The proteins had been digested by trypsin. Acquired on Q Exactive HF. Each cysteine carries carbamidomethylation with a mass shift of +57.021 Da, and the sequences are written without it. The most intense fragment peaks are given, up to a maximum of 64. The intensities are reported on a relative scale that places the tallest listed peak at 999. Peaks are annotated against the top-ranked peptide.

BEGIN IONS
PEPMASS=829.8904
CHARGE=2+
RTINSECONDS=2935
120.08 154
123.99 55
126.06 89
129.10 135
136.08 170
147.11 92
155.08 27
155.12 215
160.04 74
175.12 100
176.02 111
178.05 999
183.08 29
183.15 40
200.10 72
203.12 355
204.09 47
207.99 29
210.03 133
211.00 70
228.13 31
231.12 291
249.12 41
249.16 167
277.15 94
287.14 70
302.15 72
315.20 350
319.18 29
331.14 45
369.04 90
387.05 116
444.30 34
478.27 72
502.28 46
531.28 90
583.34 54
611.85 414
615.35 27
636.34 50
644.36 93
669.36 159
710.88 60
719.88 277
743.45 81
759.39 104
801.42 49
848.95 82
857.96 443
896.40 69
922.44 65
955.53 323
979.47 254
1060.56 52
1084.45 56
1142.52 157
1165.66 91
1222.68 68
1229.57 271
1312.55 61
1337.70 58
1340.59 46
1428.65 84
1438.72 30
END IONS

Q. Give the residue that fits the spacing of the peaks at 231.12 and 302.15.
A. Here the gap is 71.03, a match for alanine (A) with its residue mass of 71.04.

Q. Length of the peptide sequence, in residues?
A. Length: 15 residues.

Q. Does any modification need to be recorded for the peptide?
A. No reportable modification.

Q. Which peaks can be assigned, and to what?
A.
y1+ +K 147.11
y3+ +PA 315.20
y5+ +SE 531.28
y6+ +I 644.36
y7+ +D 759.39
y8+ +Y 922.44
y9+ +G 979.47
y10+ +Y 1142.52
y11+ +S 1229.57
y13+ +AQ 1428.65
b2+ +VM 231.12
b3+ +A 302.15
y1-H2O+ 129.10
y12-NH3+ 1340.59
a2+ 203.12
AQS internal 287.14
MAQ internal 331.14
imm. Y 136.08

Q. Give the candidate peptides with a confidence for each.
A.
#1 VMAQSYGYDISEPAK (prob. 0.99)

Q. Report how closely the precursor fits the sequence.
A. Taking 829.8902 as the calculated m/z, the error equals +0.3 ppm.

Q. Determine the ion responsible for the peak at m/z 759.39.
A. m/z 759.39 is assigned as y7+, that is, the last 7 residues (DISEPAK), charge 1+.